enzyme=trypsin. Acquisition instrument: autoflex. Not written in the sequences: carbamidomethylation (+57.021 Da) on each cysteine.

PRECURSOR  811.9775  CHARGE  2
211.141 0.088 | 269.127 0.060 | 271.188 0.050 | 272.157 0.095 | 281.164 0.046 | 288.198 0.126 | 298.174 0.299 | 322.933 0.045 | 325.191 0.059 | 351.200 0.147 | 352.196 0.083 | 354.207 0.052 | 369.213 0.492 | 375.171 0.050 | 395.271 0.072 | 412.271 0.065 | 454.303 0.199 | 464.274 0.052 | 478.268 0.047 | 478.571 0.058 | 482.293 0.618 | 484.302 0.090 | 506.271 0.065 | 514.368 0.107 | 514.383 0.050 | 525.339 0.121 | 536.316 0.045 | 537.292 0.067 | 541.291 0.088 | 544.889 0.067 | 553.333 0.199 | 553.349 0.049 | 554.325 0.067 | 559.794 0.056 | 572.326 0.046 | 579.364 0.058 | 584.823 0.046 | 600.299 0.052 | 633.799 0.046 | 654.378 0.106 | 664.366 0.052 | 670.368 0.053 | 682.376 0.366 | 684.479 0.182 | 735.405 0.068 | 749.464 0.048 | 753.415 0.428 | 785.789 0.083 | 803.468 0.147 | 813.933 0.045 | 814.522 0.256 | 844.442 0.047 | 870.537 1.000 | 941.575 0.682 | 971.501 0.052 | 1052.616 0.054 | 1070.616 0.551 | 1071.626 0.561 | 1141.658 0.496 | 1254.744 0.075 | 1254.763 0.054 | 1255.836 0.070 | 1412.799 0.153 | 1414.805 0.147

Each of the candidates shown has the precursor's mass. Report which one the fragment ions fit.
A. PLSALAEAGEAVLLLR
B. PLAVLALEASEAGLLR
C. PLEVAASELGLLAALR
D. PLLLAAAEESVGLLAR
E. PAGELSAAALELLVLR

A
Matched ions (b and y): 16 for A, 3 for B, 3 for C, 2 for D and 1 for E.

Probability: 99%
Labelled peaks:
288.198 y2
514.368 y4
684.479 y6
870.537 y8
941.575 y9
1070.616 y10
1141.658 y11
1254.744 y12
1412.799 y14
211.141 b2
298.174 b3
369.213 b4
482.293 b5
553.333 b6
682.376 b7
753.415 b8
1052.616 y10-18
654.378 y13-18^2
351.200 b4-18
664.366 b7-18
735.405 b8-18
454.303 a5
525.339 a6
803.468 prec-17^2
1071.626 y10+i